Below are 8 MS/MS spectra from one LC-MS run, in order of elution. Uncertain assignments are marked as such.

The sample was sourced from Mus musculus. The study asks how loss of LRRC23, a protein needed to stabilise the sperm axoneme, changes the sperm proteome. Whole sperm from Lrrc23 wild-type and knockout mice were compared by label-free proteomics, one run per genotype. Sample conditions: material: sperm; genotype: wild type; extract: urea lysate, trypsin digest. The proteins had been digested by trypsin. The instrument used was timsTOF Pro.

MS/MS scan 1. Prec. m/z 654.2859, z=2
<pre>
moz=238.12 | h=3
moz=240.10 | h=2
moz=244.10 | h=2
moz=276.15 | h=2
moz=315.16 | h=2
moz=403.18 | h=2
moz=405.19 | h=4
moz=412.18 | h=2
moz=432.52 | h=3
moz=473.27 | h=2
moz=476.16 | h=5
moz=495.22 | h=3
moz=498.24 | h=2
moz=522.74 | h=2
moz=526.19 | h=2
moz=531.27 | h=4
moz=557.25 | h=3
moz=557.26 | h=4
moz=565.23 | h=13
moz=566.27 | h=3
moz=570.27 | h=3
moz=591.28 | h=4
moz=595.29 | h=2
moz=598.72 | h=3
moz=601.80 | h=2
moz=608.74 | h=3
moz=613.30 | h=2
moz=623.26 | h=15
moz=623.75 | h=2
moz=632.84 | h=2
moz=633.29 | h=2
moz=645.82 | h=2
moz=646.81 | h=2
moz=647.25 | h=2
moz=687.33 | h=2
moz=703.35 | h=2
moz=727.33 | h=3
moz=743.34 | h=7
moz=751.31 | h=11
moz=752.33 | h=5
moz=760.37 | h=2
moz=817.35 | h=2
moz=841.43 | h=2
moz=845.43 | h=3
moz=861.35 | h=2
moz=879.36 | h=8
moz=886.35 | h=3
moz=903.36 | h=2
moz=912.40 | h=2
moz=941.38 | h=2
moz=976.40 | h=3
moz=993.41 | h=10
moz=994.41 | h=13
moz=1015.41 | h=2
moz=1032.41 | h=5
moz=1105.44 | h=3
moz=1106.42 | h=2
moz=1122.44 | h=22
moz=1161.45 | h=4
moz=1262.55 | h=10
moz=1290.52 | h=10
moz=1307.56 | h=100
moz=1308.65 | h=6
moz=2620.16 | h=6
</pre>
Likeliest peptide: (cam)-KENQWC(cam)EEK [75%]; else K(cam)ENQWC(cam)EEK [15%]
The site of the modification is ambiguous.
Assigned peaks (best match):
<pre>
moz=238.12 | h=3 | assignment=unknown
moz=240.10 | h=2 | assignment=unknown
moz=244.10 | h=2 | assignment=unknown
moz=276.15 | h=2 | assignment=y2
moz=315.16 | h=2 | assignment=b2
moz=403.18 | h=2 | assignment=unknown
moz=405.19 | h=4 | assignment=y3
moz=412.18 | h=2 | assignment=b3-NH3
moz=432.52 | h=3 | assignment=unknown
moz=473.27 | h=2 | assignment=unknown
moz=476.16 | h=5 | assignment=unknown
moz=495.22 | h=3 | assignment=unknown
moz=498.24 | h=2 | assignment=unknown
moz=522.74 | h=2 | assignment=unknown
moz=526.19 | h=2 | assignment=unknown
moz=531.27 | h=4 | assignment=unknown
moz=557.25 | h=3 | assignment=unknown
moz=557.26 | h=4 | assignment=b4
moz=565.23 | h=13 | assignment=y4
moz=566.27 | h=3 | assignment=unknown
moz=570.27 | h=3 | assignment=unknown
moz=591.28 | h=4 | assignment=unknown
moz=595.29 | h=2 | assignment=unknown
moz=598.72 | h=3 | assignment=unknown
moz=601.80 | h=2 | assignment=unknown
moz=608.74 | h=3 | assignment=unknown
moz=613.30 | h=2 | assignment=unknown
moz=623.26 | h=15 | assignment=unknown
moz=623.75 | h=2 | assignment=unknown
moz=632.84 | h=2 | assignment=unknown
moz=633.29 | h=2 | assignment=unknown
moz=645.82 | h=2 | assignment=unknown
moz=646.81 | h=2 | assignment=unknown
moz=647.25 | h=2 | assignment=unknown
moz=687.33 | h=2 | assignment=unknown
moz=703.35 | h=2 | assignment=unknown
moz=727.33 | h=3 | assignment=unknown
moz=743.34 | h=7 | assignment=b5
moz=751.31 | h=11 | assignment=y5
moz=752.33 | h=5 | assignment=unknown
moz=760.37 | h=2 | assignment=unknown
moz=817.35 | h=2 | assignment=unknown
moz=841.43 | h=2 | assignment=unknown
moz=845.43 | h=3 | assignment=unknown
moz=861.35 | h=2 | assignment=y6-H2O
moz=879.36 | h=8 | assignment=y6
moz=886.35 | h=3 | assignment=b6-NH3
moz=903.36 | h=2 | assignment=b6
moz=912.40 | h=2 | assignment=unknown
moz=941.38 | h=2 | assignment=unknown
moz=976.40 | h=3 | assignment=y7-NH3
moz=993.41 | h=10 | assignment=y7
moz=994.41 | h=13 | assignment=unknown
moz=1015.41 | h=2 | assignment=b7-NH3
moz=1032.41 | h=5 | assignment=b7
moz=1105.44 | h=3 | assignment=y8-NH3
moz=1106.42 | h=2 | assignment=unknown
moz=1122.44 | h=22 | assignment=y8
moz=1161.45 | h=4 | assignment=b8
moz=1262.55 | h=10 | assignment=unknown
moz=1290.52 | h=10 | assignment=unknown
moz=1307.56 | h=100 | assignment=parent
moz=1308.65 | h=6 | assignment=unknown
moz=2620.16 | h=6 | assignment=unknown
</pre>

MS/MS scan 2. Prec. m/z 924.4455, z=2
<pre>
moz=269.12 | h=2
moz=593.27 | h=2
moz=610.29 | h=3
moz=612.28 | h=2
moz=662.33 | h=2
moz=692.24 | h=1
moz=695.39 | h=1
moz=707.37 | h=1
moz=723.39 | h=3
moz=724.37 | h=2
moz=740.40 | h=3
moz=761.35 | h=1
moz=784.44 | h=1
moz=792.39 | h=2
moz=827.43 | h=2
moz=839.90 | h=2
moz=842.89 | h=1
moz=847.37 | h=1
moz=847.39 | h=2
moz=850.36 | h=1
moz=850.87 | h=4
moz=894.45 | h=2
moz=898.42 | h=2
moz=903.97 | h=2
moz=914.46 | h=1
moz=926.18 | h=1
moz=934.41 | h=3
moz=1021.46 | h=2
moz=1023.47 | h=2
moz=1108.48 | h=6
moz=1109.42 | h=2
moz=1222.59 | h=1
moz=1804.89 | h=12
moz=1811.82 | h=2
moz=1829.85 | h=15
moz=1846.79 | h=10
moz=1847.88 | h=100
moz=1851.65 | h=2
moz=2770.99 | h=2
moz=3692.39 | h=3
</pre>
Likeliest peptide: LGRQGN(deam)LSSSGNQEGSQK [45%]; else LGRQ(deam)GNLSSSGNQEGSQK [30%]
The site of the modification is ambiguous.
Assigned peaks (best match):
<pre>
moz=269.12 | h=2 | assignment=unknown
moz=593.27 | h=2 | assignment=unknown
moz=610.29 | h=3 | assignment=b6-NH3
moz=612.28 | h=2 | assignment=unknown
moz=662.33 | h=2 | assignment=unknown
moz=692.24 | h=1 | assignment=unknown
moz=695.39 | h=1 | assignment=unknown
moz=707.37 | h=1 | assignment=unknown
moz=723.39 | h=3 | assignment=b7-NH3
moz=724.37 | h=2 | assignment=unknown
moz=740.40 | h=3 | assignment=b7
moz=761.35 | h=1 | assignment=y15++
moz=784.44 | h=1 | assignment=unknown
moz=792.39 | h=2 | assignment=unknown
moz=827.43 | h=2 | assignment=b8
moz=839.90 | h=2 | assignment=unknown
moz=842.89 | h=1 | assignment=b17-NH3++
moz=847.37 | h=1 | assignment=unknown
moz=847.39 | h=2 | assignment=y8
moz=850.36 | h=1 | assignment=unknown
moz=850.87 | h=4 | assignment=unknown
moz=894.45 | h=2 | assignment=unknown
moz=898.42 | h=2 | assignment=unknown
moz=903.97 | h=2 | assignment=unknown
moz=914.46 | h=1 | assignment=b9
moz=926.18 | h=1 | assignment=unknown
moz=934.41 | h=3 | assignment=y9
moz=1021.46 | h=2 | assignment=y10
moz=1023.47 | h=2 | assignment=unknown
moz=1108.48 | h=6 | assignment=y11
moz=1109.42 | h=2 | assignment=unknown
moz=1222.59 | h=1 | assignment=unknown
moz=1804.89 | h=12 | assignment=unknown
moz=1811.82 | h=2 | assignment=unknown
moz=1829.85 | h=15 | assignment=unknown
moz=1846.79 | h=10 | assignment=unknown
moz=1847.88 | h=100 | assignment=parent
moz=1851.65 | h=2 | assignment=unknown
moz=2770.99 | h=2 | assignment=unknown
moz=3692.39 | h=3 | assignment=unknown
</pre>

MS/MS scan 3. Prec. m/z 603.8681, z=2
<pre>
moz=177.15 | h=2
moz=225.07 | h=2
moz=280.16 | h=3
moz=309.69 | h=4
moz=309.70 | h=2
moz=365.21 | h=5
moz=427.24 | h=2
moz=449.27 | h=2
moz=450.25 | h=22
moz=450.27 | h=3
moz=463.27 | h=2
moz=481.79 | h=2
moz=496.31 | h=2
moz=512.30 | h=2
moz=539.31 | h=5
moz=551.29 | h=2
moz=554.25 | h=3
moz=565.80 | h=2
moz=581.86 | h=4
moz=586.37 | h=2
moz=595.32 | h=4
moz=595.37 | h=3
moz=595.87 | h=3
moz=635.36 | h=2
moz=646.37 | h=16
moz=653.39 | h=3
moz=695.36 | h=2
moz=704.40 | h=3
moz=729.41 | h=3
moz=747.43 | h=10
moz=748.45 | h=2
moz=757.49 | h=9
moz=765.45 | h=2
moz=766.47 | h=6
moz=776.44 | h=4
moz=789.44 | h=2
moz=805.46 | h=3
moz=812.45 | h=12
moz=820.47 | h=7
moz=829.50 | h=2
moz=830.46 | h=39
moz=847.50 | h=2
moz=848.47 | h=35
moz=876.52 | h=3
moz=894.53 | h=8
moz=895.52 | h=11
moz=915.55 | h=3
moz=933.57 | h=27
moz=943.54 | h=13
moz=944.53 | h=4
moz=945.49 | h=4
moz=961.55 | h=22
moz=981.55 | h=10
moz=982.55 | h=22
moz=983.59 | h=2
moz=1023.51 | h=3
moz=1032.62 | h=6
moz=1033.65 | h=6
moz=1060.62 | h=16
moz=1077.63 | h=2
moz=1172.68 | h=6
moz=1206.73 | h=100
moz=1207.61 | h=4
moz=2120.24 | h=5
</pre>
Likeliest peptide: (cam)-RVHPVTTLVK [70%]
Assigned peaks:
<pre>
moz=177.15 | h=2 | assignment=unknown
moz=225.07 | h=2 | assignment=unknown
moz=280.16 | h=3 | assignment=unknown
moz=309.69 | h=4 | assignment=unknown
moz=309.70 | h=2 | assignment=unknown
moz=365.21 | h=5 | assignment=b6-H2O++
moz=427.24 | h=2 | assignment=unknown
moz=449.27 | h=2 | assignment=unknown
moz=450.25 | h=22 | assignment=b3
moz=450.27 | h=3 | assignment=unknown
moz=463.27 | h=2 | assignment=unknown
moz=481.79 | h=2 | assignment=unknown
moz=496.31 | h=2 | assignment=unknown
moz=512.30 | h=2 | assignment=int(PVTTL)
moz=539.31 | h=5 | assignment=unknown
moz=551.29 | h=2 | assignment=unknown
moz=554.25 | h=3 | assignment=unknown
moz=565.80 | h=2 | assignment=unknown
moz=581.86 | h=4 | assignment=unknown
moz=586.37 | h=2 | assignment=unknown
moz=595.32 | h=4 | assignment=unknown
moz=595.37 | h=3 | assignment=unknown
moz=595.87 | h=3 | assignment=unknown
moz=635.36 | h=2 | assignment=unknown
moz=646.37 | h=16 | assignment=b5
moz=653.39 | h=3 | assignment=unknown
moz=695.36 | h=2 | assignment=unknown
moz=704.40 | h=3 | assignment=unknown
moz=729.41 | h=3 | assignment=b6-H2O
moz=747.43 | h=10 | assignment=b6
moz=748.45 | h=2 | assignment=unknown
moz=757.49 | h=9 | assignment=y7
moz=765.45 | h=2 | assignment=unknown
moz=766.47 | h=6 | assignment=unknown
moz=776.44 | h=4 | assignment=unknown
moz=789.44 | h=2 | assignment=unknown
moz=805.46 | h=3 | assignment=unknown
moz=812.45 | h=12 | assignment=unknown
moz=820.47 | h=7 | assignment=a7
moz=829.50 | h=2 | assignment=unknown
moz=830.46 | h=39 | assignment=b7-H2O
moz=847.50 | h=2 | assignment=unknown
moz=848.47 | h=35 | assignment=b7
moz=876.52 | h=3 | assignment=y8-H2O
moz=894.53 | h=8 | assignment=y8
moz=895.52 | h=11 | assignment=unknown
moz=915.55 | h=3 | assignment=unknown
moz=933.57 | h=27 | assignment=unknown
moz=943.54 | h=13 | assignment=b8-H2O
moz=944.53 | h=4 | assignment=b8-NH3
moz=945.49 | h=4 | assignment=unknown
moz=961.55 | h=22 | assignment=b8
moz=981.55 | h=10 | assignment=unknown
moz=982.55 | h=22 | assignment=unknown
moz=983.59 | h=2 | assignment=unknown
moz=1023.51 | h=3 | assignment=unknown
moz=1032.62 | h=6 | assignment=a9
moz=1033.65 | h=6 | assignment=unknown
moz=1060.62 | h=16 | assignment=b9
moz=1077.63 | h=2 | assignment=unknown
moz=1172.68 | h=6 | assignment=unknown
moz=1206.73 | h=100 | assignment=parent
moz=1207.61 | h=4 | assignment=unknown
moz=2120.24 | h=5 | assignment=unknown
</pre>

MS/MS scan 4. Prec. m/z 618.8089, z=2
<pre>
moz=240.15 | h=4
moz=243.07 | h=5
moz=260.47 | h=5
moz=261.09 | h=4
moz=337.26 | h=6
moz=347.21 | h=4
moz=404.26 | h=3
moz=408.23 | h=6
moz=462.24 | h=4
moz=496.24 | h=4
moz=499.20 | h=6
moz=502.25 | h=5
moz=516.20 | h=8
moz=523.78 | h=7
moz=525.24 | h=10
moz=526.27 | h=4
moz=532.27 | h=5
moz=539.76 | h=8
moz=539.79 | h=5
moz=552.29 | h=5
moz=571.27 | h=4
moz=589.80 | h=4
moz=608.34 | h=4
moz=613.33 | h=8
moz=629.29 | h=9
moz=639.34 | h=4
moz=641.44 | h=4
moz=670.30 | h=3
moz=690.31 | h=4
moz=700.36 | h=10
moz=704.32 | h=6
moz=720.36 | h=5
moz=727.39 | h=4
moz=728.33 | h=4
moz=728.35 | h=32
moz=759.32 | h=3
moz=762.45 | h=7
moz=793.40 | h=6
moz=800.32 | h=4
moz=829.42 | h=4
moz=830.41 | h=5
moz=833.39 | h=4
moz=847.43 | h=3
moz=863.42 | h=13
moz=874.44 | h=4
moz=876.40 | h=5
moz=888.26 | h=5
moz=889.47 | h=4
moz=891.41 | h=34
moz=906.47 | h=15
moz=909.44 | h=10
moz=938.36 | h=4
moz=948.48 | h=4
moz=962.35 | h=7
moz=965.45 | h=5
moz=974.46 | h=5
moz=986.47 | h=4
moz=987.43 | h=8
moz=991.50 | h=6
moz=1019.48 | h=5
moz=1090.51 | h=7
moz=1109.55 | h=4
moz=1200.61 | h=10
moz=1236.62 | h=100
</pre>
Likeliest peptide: DREDLVYQAK [99%]
Elemental formula: C53H85N15O19
Precursor error: -9.2 ppm
Bonds covered: 6 of 9
Assigned peaks:
<pre>
moz=240.15 | h=4 | assignment=unknown
moz=243.07 | h=5 | assignment=unknown
moz=260.47 | h=5 | assignment=unknown
moz=261.09 | h=4 | assignment=unknown
moz=337.26 | h=6 | assignment=unknown
moz=347.21 | h=4 | assignment=unknown
moz=404.26 | h=3 | assignment=unknown
moz=408.23 | h=6 | assignment=unknown
moz=462.24 | h=4 | assignment=unknown
moz=496.24 | h=4 | assignment=unknown
moz=499.20 | h=6 | assignment=unknown
moz=502.25 | h=5 | assignment=unknown
moz=516.20 | h=8 | assignment=b4
moz=523.78 | h=7 | assignment=unknown
moz=525.24 | h=10 | assignment=unknown
moz=526.27 | h=4 | assignment=unknown
moz=532.27 | h=5 | assignment=unknown
moz=539.76 | h=8 | assignment=unknown
moz=539.79 | h=5 | assignment=unknown
moz=552.29 | h=5 | assignment=y9-H2O++
moz=571.27 | h=4 | assignment=unknown
moz=589.80 | h=4 | assignment=unknown
moz=608.34 | h=4 | assignment=y5
moz=613.33 | h=8 | assignment=unknown
moz=629.29 | h=9 | assignment=b5
moz=639.34 | h=4 | assignment=unknown
moz=641.44 | h=4 | assignment=unknown
moz=670.30 | h=3 | assignment=unknown
moz=690.31 | h=4 | assignment=unknown
moz=700.36 | h=10 | assignment=a6
moz=704.32 | h=6 | assignment=unknown
moz=720.36 | h=5 | assignment=unknown
moz=727.39 | h=4 | assignment=unknown
moz=728.33 | h=4 | assignment=unknown
moz=728.35 | h=32 | assignment=b6
moz=759.32 | h=3 | assignment=unknown
moz=762.45 | h=7 | assignment=unknown
moz=793.40 | h=6 | assignment=unknown
moz=800.32 | h=4 | assignment=unknown
moz=829.42 | h=4 | assignment=unknown
moz=830.41 | h=5 | assignment=unknown
moz=833.39 | h=4 | assignment=unknown
moz=847.43 | h=3 | assignment=unknown
moz=863.42 | h=13 | assignment=a7
moz=874.44 | h=4 | assignment=unknown
moz=876.40 | h=5 | assignment=unknown
moz=888.26 | h=5 | assignment=unknown
moz=889.47 | h=4 | assignment=unknown
moz=891.41 | h=34 | assignment=b7
moz=906.47 | h=15 | assignment=unknown
moz=909.44 | h=10 | assignment=unknown
moz=938.36 | h=4 | assignment=unknown
moz=948.48 | h=4 | assignment=unknown
moz=962.35 | h=7 | assignment=unknown
moz=965.45 | h=5 | assignment=unknown
moz=974.46 | h=5 | assignment=unknown
moz=986.47 | h=4 | assignment=unknown
moz=987.43 | h=8 | assignment=unknown
moz=991.50 | h=6 | assignment=unknown
moz=1019.48 | h=5 | assignment=b8
moz=1090.51 | h=7 | assignment=b9
moz=1109.55 | h=4 | assignment=unknown
moz=1200.61 | h=10 | assignment=unknown
moz=1236.62 | h=100 | assignment=parent
</pre>

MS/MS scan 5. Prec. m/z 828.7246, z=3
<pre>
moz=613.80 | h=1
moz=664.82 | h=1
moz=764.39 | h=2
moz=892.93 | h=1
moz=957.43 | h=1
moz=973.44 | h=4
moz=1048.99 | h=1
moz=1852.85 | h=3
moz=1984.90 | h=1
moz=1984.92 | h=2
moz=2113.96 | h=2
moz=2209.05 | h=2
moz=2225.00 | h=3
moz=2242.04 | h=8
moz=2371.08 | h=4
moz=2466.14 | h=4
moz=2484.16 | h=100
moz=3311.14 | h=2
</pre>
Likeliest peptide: LEQEAEEEKAPEKPEDVQEEK [90%]
Elemental formula: C104H166N26O44
Precursor error: -1.3 ppm
Bonds covered: 8 of 20
Assigned peaks:
<pre>
moz=613.80 | h=1 | assignment=unknown
moz=664.82 | h=1 | assignment=unknown
moz=764.39 | h=2 | assignment=unknown
moz=892.93 | h=1 | assignment=y15++
moz=957.43 | h=1 | assignment=unknown
moz=973.44 | h=4 | assignment=y8
moz=1048.99 | h=1 | assignment=y18-NH3++
moz=1852.85 | h=3 | assignment=b16
moz=1984.90 | h=1 | assignment=unknown
moz=1984.92 | h=2 | assignment=y17
moz=2113.96 | h=2 | assignment=y18
moz=2209.05 | h=2 | assignment=b19
moz=2225.00 | h=3 | assignment=y19-NH3
moz=2242.04 | h=8 | assignment=y19
moz=2371.08 | h=4 | assignment=y20
moz=2466.14 | h=4 | assignment=unknown
moz=2484.16 | h=100 | assignment=parent
moz=3311.14 | h=2 | assignment=unknown
</pre>

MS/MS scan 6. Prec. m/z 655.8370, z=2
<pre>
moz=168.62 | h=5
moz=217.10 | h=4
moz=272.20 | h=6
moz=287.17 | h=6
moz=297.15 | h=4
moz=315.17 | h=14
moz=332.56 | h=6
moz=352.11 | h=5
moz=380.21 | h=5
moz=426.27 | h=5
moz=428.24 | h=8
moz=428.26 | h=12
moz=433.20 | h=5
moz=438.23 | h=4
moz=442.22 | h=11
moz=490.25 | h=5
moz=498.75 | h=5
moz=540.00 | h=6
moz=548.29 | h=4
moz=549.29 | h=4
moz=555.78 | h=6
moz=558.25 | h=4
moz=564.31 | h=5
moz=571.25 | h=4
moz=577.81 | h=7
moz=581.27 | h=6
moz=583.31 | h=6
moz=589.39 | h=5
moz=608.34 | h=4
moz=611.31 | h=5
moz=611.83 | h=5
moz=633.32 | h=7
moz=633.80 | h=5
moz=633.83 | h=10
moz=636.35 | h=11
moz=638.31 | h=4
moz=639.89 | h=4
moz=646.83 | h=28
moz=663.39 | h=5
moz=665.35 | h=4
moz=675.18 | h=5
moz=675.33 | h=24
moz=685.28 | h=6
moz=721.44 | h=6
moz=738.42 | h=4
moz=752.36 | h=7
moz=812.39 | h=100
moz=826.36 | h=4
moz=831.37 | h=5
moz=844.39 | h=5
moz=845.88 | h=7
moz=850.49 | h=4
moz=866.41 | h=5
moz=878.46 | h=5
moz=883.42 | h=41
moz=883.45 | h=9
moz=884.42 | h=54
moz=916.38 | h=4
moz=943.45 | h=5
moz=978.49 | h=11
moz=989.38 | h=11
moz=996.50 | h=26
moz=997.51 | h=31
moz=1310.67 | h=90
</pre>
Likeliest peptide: (cam)-TGVLAHLEEER [55%]
Assigned peaks:
<pre>
moz=168.62 | h=5 | assignment=unknown
moz=217.10 | h=4 | assignment=unknown
moz=272.20 | h=6 | assignment=unknown
moz=287.17 | h=6 | assignment=a3
moz=297.15 | h=4 | assignment=b3-H2O
moz=315.17 | h=14 | assignment=b3
moz=332.56 | h=6 | assignment=unknown
moz=352.11 | h=5 | assignment=unknown
moz=380.21 | h=5 | assignment=unknown
moz=426.27 | h=5 | assignment=unknown
moz=428.24 | h=8 | assignment=b4
moz=428.26 | h=12 | assignment=unknown
moz=433.20 | h=5 | assignment=y3
moz=438.23 | h=4 | assignment=unknown
moz=442.22 | h=11 | assignment=y7++
moz=490.25 | h=5 | assignment=y8-NH3++
moz=498.75 | h=5 | assignment=y8++
moz=540.00 | h=6 | assignment=unknown
moz=548.29 | h=4 | assignment=y9++
moz=549.29 | h=4 | assignment=unknown
moz=555.78 | h=6 | assignment=unknown
moz=558.25 | h=4 | assignment=unknown
moz=564.31 | h=5 | assignment=unknown
moz=571.25 | h=4 | assignment=unknown
moz=577.81 | h=7 | assignment=unknown
moz=581.27 | h=6 | assignment=unknown
moz=583.31 | h=6 | assignment=unknown
moz=589.39 | h=5 | assignment=unknown
moz=608.34 | h=4 | assignment=a6
moz=611.31 | h=5 | assignment=unknown
moz=611.83 | h=5 | assignment=unknown
moz=633.32 | h=7 | assignment=unknown
moz=633.80 | h=5 | assignment=unknown
moz=633.83 | h=10 | assignment=unknown
moz=636.35 | h=11 | assignment=b6
moz=638.31 | h=4 | assignment=unknown
moz=639.89 | h=4 | assignment=unknown
moz=646.83 | h=28 | assignment=parent-H2O++
moz=663.39 | h=5 | assignment=unknown
moz=665.35 | h=4 | assignment=unknown
moz=675.18 | h=5 | assignment=unknown
moz=675.33 | h=24 | assignment=y5
moz=685.28 | h=6 | assignment=unknown
moz=721.44 | h=6 | assignment=unknown
moz=738.42 | h=4 | assignment=unknown
moz=752.36 | h=7 | assignment=unknown
moz=812.39 | h=100 | assignment=y6
moz=826.36 | h=4 | assignment=unknown
moz=831.37 | h=5 | assignment=unknown
moz=844.39 | h=5 | assignment=unknown
moz=845.88 | h=7 | assignment=unknown
moz=850.49 | h=4 | assignment=unknown
moz=866.41 | h=5 | assignment=y7-NH3
moz=878.46 | h=5 | assignment=b8
moz=883.42 | h=41 | assignment=y7
moz=883.45 | h=9 | assignment=unknown
moz=884.42 | h=54 | assignment=unknown
moz=916.38 | h=4 | assignment=unknown
moz=943.45 | h=5 | assignment=unknown
moz=978.49 | h=11 | assignment=y8-H2O
moz=989.38 | h=11 | assignment=unknown
moz=996.50 | h=26 | assignment=y8
moz=997.51 | h=31 | assignment=y8 isotope
moz=1310.67 | h=90 | assignment=parent
</pre>

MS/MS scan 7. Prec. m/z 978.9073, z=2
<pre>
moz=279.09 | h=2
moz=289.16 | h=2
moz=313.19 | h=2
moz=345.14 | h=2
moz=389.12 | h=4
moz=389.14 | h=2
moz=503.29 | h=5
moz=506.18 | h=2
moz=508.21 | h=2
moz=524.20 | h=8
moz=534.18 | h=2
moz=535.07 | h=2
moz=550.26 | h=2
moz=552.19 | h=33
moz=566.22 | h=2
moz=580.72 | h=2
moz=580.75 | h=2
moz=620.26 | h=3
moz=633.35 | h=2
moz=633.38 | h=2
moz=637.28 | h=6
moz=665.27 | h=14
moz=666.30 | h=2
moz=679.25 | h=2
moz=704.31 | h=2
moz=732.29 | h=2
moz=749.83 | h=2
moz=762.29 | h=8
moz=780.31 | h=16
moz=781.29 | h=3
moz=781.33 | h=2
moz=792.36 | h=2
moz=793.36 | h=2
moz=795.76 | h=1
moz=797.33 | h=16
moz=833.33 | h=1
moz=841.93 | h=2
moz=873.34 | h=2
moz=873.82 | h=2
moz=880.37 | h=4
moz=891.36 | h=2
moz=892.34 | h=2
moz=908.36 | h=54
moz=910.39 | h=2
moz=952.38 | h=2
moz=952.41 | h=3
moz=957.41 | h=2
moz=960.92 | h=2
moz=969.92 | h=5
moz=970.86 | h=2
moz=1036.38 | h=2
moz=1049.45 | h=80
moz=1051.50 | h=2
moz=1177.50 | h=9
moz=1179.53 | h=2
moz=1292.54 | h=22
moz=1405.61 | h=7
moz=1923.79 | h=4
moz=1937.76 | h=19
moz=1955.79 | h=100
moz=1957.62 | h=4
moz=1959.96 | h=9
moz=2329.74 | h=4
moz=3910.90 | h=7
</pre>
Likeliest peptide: (cam)-TDDYLDQPC(cam)C(cam)ETINR [70%]
Assigned peaks:
<pre>
moz=279.09 | h=2 | assignment=unknown
moz=289.16 | h=2 | assignment=y2
moz=313.19 | h=2 | assignment=unknown
moz=345.14 | h=2 | assignment=unknown
moz=389.12 | h=4 | assignment=b3
moz=389.14 | h=2 | assignment=unknown
moz=503.29 | h=5 | assignment=y4
moz=506.18 | h=2 | assignment=unknown
moz=508.21 | h=2 | assignment=unknown
moz=524.20 | h=8 | assignment=unknown
moz=534.18 | h=2 | assignment=b4-H2O
moz=535.07 | h=2 | assignment=unknown
moz=550.26 | h=2 | assignment=unknown
moz=552.19 | h=33 | assignment=b4
moz=566.22 | h=2 | assignment=unknown
moz=580.72 | h=2 | assignment=unknown
moz=580.75 | h=2 | assignment=y9-NH3++
moz=620.26 | h=3 | assignment=unknown
moz=633.35 | h=2 | assignment=unknown
moz=633.38 | h=2 | assignment=unknown
moz=637.28 | h=6 | assignment=a5
moz=665.27 | h=14 | assignment=b5
moz=666.30 | h=2 | assignment=unknown
moz=679.25 | h=2 | assignment=unknown
moz=704.31 | h=2 | assignment=unknown
moz=732.29 | h=2 | assignment=unknown
moz=749.83 | h=2 | assignment=unknown
moz=762.29 | h=8 | assignment=b6-H2O
moz=780.31 | h=16 | assignment=b6
moz=781.29 | h=3 | assignment=unknown
moz=781.33 | h=2 | assignment=unknown
moz=792.36 | h=2 | assignment=y6
moz=793.36 | h=2 | assignment=unknown
moz=795.76 | h=1 | assignment=unknown
moz=797.33 | h=16 | assignment=unknown
moz=833.33 | h=1 | assignment=unknown
moz=841.93 | h=2 | assignment=unknown
moz=873.34 | h=2 | assignment=unknown
moz=873.82 | h=2 | assignment=unknown
moz=880.37 | h=4 | assignment=unknown
moz=891.36 | h=2 | assignment=y14-NH3++
moz=892.34 | h=2 | assignment=unknown
moz=908.36 | h=54 | assignment=b7
moz=910.39 | h=2 | assignment=unknown
moz=952.38 | h=2 | assignment=unknown
moz=952.41 | h=3 | assignment=y7
moz=957.41 | h=2 | assignment=unknown
moz=960.92 | h=2 | assignment=unknown
moz=969.92 | h=5 | assignment=unknown
moz=970.86 | h=2 | assignment=unknown
moz=1036.38 | h=2 | assignment=unknown
moz=1049.45 | h=80 | assignment=y8
moz=1051.50 | h=2 | assignment=unknown
moz=1177.50 | h=9 | assignment=y9
moz=1179.53 | h=2 | assignment=unknown
moz=1292.54 | h=22 | assignment=y10
moz=1405.61 | h=7 | assignment=y11
moz=1923.79 | h=4 | assignment=unknown
moz=1937.76 | h=19 | assignment=unknown
moz=1955.79 | h=100 | assignment=unknown
moz=1957.62 | h=4 | assignment=unknown
moz=1959.96 | h=9 | assignment=unknown
moz=2329.74 | h=4 | assignment=unknown
moz=3910.90 | h=7 | assignment=unknown
</pre>

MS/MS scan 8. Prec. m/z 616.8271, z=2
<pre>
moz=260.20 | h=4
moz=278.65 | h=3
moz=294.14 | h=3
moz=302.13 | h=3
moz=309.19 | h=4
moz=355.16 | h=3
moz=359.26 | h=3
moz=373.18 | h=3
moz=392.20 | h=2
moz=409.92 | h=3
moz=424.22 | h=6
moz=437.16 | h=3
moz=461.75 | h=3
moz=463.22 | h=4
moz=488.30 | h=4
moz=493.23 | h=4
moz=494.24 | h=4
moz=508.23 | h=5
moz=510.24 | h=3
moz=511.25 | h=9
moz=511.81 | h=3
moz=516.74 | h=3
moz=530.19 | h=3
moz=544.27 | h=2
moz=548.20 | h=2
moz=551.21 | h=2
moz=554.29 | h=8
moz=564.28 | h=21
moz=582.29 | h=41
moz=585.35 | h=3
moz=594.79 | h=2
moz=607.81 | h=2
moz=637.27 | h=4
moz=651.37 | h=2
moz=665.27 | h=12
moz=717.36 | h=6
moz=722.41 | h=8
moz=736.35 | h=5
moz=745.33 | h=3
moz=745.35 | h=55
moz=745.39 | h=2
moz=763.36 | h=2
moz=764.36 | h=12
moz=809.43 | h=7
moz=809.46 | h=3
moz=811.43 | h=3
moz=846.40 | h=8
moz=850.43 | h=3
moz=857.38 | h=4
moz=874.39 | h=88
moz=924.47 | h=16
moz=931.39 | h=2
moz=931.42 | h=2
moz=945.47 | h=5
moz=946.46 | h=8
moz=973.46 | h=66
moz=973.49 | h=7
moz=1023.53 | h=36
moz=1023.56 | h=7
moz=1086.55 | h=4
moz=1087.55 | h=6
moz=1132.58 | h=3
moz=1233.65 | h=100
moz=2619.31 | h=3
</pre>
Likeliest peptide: unassigned